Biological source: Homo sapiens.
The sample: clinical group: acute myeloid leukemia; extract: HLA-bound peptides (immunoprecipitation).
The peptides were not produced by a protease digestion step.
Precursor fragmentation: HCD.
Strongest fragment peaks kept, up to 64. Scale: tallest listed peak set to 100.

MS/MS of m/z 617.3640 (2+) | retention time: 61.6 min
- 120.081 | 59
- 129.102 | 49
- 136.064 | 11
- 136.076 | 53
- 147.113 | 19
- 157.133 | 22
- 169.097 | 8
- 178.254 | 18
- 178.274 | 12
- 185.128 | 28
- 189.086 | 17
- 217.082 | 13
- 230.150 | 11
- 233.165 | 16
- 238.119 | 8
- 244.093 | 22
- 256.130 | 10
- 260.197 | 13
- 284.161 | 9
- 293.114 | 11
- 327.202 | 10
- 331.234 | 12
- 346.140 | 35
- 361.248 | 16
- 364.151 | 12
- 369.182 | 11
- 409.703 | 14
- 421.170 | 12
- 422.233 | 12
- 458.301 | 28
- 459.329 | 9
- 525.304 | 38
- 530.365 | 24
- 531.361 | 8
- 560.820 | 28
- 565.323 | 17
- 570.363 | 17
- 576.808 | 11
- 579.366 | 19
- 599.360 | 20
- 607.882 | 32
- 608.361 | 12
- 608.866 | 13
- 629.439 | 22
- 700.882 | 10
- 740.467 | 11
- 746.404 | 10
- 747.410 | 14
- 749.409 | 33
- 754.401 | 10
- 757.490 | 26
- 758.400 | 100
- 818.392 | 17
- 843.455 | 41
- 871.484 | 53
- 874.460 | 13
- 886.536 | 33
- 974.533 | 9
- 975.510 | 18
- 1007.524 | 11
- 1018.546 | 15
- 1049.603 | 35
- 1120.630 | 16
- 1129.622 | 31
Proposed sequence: LAYEQVAKALK - 0.99
Mods: none | Molecular formula: C57H96N14O16 | Monoisotopic mass: 1232.7129 Da | Error: +0.5 ppm | Matched intensity: 39% | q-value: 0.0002 | Taxon: Homo sapiens
Identified fragments:
147.113	y1
260.197	y2
331.234	y3
459.329	y4
530.365	y5
629.439	y6
757.490	y7
886.536	y8
1049.603	y9
525.304	y9++
1120.630	y10
560.820	y10++
185.128	b2
974.533	b9
129.102	y1-H2O
740.467	y7-NH3
157.133	a2
608.361	p-H2O++
346.140	internal AYE-H2O
364.151	internal AYE
421.170	internal YEQ
136.076	Imm-Y
608.866	p-H2O++ 13C